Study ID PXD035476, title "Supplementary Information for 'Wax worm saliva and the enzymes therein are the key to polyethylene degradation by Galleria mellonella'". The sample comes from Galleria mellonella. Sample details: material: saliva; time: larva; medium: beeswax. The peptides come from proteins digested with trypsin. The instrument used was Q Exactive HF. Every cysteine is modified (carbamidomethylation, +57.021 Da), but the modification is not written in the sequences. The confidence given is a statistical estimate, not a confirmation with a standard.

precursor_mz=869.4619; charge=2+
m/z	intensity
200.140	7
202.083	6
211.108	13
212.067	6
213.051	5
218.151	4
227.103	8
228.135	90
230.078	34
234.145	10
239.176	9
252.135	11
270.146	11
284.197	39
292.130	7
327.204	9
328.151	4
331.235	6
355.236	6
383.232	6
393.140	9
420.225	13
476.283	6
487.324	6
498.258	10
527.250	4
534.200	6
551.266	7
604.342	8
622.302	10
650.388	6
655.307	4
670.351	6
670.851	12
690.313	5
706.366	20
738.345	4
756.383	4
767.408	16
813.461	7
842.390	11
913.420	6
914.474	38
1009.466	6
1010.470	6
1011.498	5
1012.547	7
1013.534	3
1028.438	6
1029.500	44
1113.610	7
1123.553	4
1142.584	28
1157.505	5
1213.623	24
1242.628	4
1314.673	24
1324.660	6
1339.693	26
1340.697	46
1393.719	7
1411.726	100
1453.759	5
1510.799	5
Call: LNVPTALDFYQTSLR
P(correct): 99%
Alternatives: none in contention
Theoretical neutral mass: 1736.9097 Da; Explained intensity: 56%; Bonds covered: 10 of 14; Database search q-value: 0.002; Protein: Arylphorin-like (LOC113516215, A0ABM3N0F0); Precursor neutral mass: 1736.909 Da; Residues whose order the peaks leave open: L1-N2, T12-R15
Peak annotations: 476.28 [y(4)], 604.34 [y(5)], 767.41 [y(6)], 914.47 [y(7)], 1029.50 [y(8)], 1142.58 [y(9)], 1213.62 [y(10)], 1314.67 [y(11)], 1411.73 [y(12)], 706.37 [y(12)++], 1510.80 [y(13)], 228.14 [b(2)], 327.20 [b(3)], 1011.50 [y(8)-H2O], 1393.72 [y(12)-H2O], 211.11 [b(2)-NH3], 200.14 [a(2)], 252.14 [internal PTA-H2O], 270.15 [internal PTA], 292.13 [internal YQ], 383.23 [internal PTAL], 498.26 [internal PTALD]